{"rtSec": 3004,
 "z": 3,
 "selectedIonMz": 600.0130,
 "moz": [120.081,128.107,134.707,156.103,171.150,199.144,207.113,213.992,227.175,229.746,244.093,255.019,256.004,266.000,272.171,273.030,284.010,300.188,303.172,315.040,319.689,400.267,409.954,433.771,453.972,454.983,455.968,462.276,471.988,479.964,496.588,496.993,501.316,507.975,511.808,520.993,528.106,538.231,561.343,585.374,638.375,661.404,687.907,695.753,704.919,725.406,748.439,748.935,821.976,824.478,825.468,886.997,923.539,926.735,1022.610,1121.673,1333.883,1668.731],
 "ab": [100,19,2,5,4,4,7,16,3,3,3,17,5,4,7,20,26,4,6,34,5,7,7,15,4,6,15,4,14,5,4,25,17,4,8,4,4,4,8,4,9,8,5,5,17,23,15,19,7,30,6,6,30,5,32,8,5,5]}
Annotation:
* 120.08 = immonium F
* 128.11 = a1
* 156.10 = b1
* 171.15 = int. VV-CO
* 199.14 = int. VV
* 272.17 = y2
* 303.17 = b2
* 319.69 = y5 2+
* 400.27 = y3
* 462.28 = y8 2+
* 501.32 = y4
* 511.81 = y9 2+
* 561.34 = y10 2+
* 638.38 = y5
* 661.40 = y12 2+
* 704.92 = y13 2+
* 725.41 = y6
* 748.44 = y14 2+
* 748.94 = y14 2+ M+1
* 821.98 = y15 2+
* 824.48 = y7
* 923.54 = y8
* 1022.61 = y9
* 1121.67 = y10
Call: [Acetyl]-LFSSSLVVVVSHTKPR (0.99)
PTMs: acetylation on the N-terminus
Chemical formula: C82H136N22O23
Monoisotopic mass: 1797.0149 Da
Error: +1.3 ppm
Precursor neutral mass: 1797.017 Da
Residues the ladder does not order: S5-L6, P15-R16

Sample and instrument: The sample derives from Homo sapiens. For digestion, trypsin was used. How were the ions fragmented? By HCD.